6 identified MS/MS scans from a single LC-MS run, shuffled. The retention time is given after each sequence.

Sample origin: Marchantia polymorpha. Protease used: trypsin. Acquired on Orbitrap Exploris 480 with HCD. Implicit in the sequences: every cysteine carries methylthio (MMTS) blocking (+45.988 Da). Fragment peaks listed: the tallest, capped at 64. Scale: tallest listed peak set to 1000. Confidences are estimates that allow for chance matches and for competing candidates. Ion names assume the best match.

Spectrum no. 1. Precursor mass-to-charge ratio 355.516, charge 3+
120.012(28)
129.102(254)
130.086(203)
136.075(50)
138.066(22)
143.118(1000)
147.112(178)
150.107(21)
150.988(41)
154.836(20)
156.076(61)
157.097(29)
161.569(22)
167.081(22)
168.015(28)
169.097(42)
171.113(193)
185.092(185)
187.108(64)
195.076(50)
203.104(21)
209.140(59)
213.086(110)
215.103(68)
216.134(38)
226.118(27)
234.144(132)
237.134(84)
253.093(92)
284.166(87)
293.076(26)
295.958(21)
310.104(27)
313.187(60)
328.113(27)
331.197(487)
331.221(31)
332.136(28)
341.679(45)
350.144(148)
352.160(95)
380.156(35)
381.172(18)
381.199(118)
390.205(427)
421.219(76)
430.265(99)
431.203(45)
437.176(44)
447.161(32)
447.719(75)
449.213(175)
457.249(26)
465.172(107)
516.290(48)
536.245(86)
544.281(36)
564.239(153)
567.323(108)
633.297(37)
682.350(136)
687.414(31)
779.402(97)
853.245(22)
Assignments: a2+ at 143.12; y3+ at 331.20; y7++ at 390.21; y1-H2O+ at 129.10; y1-NH3+ at 130.09; b2+ at 171.11; PS internal at 185.09; y1+ at 147.11; PDHV internal at 449.21; PDH internal at 350.14; y6+ at 682.35; y2+ at 234.14; y7-H2O++ at 381.20; DP internal at 213.09; y5+ at 567.32; DPDH internal at 465.17; y4+ at 430.27; y7+ at 779.40; DHV internal at 352.16; DH internal at 253.09; y5++ at 284.17; HV internal at 237.13; HVPS internal at 421.22; y8++ at 447.72; VD internal at 215.10; VD-CO internal at 187.11; y3-H2O+ at 313.19; HV-CO internal at 209.14; y6++ at 341.68; y2-H2O+ at 216.13; PDHVPS internal at 633.30; y3-H2O++ at 157.10; DPD internal at 328.11; PS-H2O internal at 167.08
Best candidate: AVDPDHVPSK (prob. 99%)
Eluted at 24.1 min

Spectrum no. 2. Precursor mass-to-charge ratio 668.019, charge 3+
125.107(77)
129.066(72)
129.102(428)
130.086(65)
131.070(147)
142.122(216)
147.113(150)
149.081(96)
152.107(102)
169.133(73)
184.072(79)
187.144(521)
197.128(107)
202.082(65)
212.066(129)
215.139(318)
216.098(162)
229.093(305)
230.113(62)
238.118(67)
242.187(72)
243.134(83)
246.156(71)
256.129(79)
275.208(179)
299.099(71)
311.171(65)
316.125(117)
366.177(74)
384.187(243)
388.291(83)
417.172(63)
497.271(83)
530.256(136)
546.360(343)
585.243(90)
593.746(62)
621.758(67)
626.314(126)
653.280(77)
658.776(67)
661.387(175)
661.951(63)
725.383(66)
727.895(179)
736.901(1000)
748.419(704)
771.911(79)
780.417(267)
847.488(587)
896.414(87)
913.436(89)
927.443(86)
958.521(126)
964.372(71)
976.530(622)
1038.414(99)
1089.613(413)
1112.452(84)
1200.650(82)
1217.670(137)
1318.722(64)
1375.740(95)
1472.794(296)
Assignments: y14++ at 736.90; y7+ at 748.42; y9+ at 976.53; y8+ at 847.49; a2+ at 187.14; y1-H2O+ at 129.10; y10+ at 1089.61; y5+ at 546.36; b2+ at 215.14; NN internal at 229.09; y14+ at 1472.79; y15++ at 780.42; PGTQ internal at 384.19; y2+ at 275.21; y14-H2O++ at 727.90; y6+ at 661.39; TN internal at 216.10; y1+ at 147.11; y11+ at 1217.67; b5+ at 530.26; PGTQLE internal at 626.31; y9-H2O+ at 958.52; NNS internal at 316.13; b2-H2O+ at 197.13; y13+ at 1375.74; b9+ at 913.44; b9-NH3+ at 896.41; y3+ at 388.29; PGTQL internal at 497.27; LE internal at 243.13; y11-NH3+ at 1200.65; PGT internal at 256.13; NS-H2O internal at 184.07; y15-NH3++ at 771.91; LK internal at 242.19; PGT-H2O internal at 238.12; b3-H2O+ at 311.17; NS internal at 202.08; y1-NH3+ at 130.09; y12+ at 1318.72; TNNS internal at 417.17; TQ internal at 230.11
Best candidate: LTNNSPGTQLEVSDGTLKK (prob. 99%)
Eluted at 51.6 min

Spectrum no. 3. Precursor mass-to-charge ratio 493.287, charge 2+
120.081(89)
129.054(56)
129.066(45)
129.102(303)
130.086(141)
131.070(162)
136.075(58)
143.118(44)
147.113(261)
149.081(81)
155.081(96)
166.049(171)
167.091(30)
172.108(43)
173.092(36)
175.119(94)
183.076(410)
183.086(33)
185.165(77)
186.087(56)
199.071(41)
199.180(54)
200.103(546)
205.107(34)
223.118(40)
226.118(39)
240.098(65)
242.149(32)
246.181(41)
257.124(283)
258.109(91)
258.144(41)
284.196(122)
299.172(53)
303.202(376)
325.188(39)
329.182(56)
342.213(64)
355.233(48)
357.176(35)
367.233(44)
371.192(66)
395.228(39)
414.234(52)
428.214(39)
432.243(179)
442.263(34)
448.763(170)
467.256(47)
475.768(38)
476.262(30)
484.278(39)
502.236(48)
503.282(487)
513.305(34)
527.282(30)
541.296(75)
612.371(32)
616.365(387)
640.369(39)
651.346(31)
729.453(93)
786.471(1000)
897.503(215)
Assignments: y8+ at 786.47; b2+ at 200.10; y5+ at 503.28; b2-NH3+ at 183.08; y6+ at 616.37; y3+ at 303.20; y1-H2O+ at 129.10; b3+ at 257.12; y1+ at 147.11; y9-NH3+ at 897.50; y4+ at 432.24; y9-H2O++ at 448.76; y1-NH3+ at 130.09; GLI internal at 284.20; y7+ at 729.45; AEG internal at 258.11; IAEG internal at 371.19; b3-NH3+ at 240.10; QG internal at 186.09; QGL internal at 299.17; y4-H2O+ at 414.23; GLIA internal at 355.23; a2+ at 172.11; y2+ at 246.18; p-H2O++ at 484.28; AEGV internal at 357.18
Best candidate: AQGLIAEGVK (prob. 99%)
Eluted at 46.7 min

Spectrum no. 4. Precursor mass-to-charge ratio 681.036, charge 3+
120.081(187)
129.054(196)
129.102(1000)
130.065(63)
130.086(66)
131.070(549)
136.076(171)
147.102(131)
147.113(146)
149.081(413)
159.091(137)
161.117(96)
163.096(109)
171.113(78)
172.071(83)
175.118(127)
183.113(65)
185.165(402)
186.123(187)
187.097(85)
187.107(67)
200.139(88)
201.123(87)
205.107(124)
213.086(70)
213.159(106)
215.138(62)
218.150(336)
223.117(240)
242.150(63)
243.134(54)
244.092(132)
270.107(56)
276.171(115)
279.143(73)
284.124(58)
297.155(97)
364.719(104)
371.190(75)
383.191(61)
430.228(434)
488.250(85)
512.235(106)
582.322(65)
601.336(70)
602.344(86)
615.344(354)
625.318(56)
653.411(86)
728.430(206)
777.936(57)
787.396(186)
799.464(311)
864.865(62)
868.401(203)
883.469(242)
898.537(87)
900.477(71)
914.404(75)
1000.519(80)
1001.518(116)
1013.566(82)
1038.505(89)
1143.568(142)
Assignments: y1-H2O+ at 129.10; y4+ at 430.23; y6+ at 615.34; y2+ at 218.15; y8+ at 799.46; y17++ at 883.47; y7+ at 728.43; F immonium at 120.08; b7+ at 787.40; y1+ at 147.11; b10+ at 1143.57; b2+ at 276.17; PN[+0.9840]GLE internal at 512.24; y7++ at 364.72; y2-H2O+ at 200.14; y2-NH3+ at 201.12; y9+ at 898.54; b4+ at 488.25; y10+ at 1013.57; EIQ internal at 371.19; b8+ at 900.48; y1-NH3+ at 130.09; AIG internal at 242.15; PN[+0.9840]GL internal at 383.19; PDA internal at 284.12; PN[+0.9840]G internal at 270.11; PN[+0.9840]GLEI internal at 625.32
Best candidate: KFPN[+0.9840]GLEIQDVAIGKPDAK (prob. 95%)
Eluted at 85.8 min

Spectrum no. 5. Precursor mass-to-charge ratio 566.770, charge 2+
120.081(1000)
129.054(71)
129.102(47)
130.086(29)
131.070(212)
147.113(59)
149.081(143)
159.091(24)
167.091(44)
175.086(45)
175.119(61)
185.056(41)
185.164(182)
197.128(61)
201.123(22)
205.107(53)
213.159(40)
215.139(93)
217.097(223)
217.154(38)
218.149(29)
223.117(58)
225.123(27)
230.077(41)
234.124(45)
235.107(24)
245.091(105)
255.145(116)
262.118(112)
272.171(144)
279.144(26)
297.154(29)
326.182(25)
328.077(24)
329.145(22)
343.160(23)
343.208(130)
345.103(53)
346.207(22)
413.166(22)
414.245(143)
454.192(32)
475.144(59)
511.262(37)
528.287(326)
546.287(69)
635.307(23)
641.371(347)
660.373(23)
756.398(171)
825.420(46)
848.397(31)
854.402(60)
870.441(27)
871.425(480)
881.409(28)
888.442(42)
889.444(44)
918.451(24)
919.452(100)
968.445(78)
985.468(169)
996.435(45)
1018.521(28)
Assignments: F immonium at 120.08; y8+ at 871.43; y6+ at 641.37; y5+ at 528.29; y7+ at 756.40; y9+ at 985.47; y2+ at 272.17; y4+ at 414.25; y3+ at 343.21; y2-NH3+ at 255.15; b2+ at 262.12; b2-NH3+ at 245.09; y9-NH3+ at 968.45; y1+ at 175.12; y8-NH3+ at 854.40; b4-NH3+ at 475.14; NN[+0.9840]D internal at 345.10; a2+ at 234.12; NN[+0.9840] internal at 230.08; y5-NH3+ at 511.26; y3-NH3+ at 326.18; DIN internal at 343.16
Best candidate: FNN[+0.9840]DINAAPR (prob. 99%)
Eluted at 46.1 min

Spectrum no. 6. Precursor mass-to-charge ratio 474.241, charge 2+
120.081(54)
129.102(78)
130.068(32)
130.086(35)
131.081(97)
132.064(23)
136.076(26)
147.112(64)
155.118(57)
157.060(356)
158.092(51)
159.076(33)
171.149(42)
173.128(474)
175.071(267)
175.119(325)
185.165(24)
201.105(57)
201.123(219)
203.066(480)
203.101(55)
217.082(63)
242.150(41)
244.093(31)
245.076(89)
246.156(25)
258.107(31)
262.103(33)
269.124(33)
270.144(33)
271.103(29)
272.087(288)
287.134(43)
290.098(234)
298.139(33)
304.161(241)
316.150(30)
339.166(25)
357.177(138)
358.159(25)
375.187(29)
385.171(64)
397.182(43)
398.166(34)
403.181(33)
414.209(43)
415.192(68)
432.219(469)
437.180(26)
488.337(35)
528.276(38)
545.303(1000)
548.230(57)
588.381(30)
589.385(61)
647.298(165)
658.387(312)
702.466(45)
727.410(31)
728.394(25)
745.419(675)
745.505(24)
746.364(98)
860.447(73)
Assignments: y4+ at 545.30; y6+ at 745.42; b2+ at 203.07; SL-CO internal at 173.13; y3+ at 432.22; y1+ at 175.12; y5+ at 658.39; b3-H2O+ at 272.09; a2+ at 175.07; y2+ at 304.16; b3+ at 290.10; SL internal at 201.12; y7+ at 860.45; y3-NH3+ at 415.19; b4-H2O+ at 385.17; y1-NH3+ at 158.09; y2-NH3+ at 287.13; y3-H2O+ at 414.21; IQ internal at 242.15; y4-NH3+ at 528.28; b4+ at 403.18; DSL-H2O internal at 298.14; a3+ at 262.10; QE internal at 258.11; y6-H2O+ at 727.41; DSL internal at 316.15; a4+ at 375.19; y6-NH3+ at 728.39
Best candidate: SDSLIQER (prob. 99%)
Eluted at 40.1 min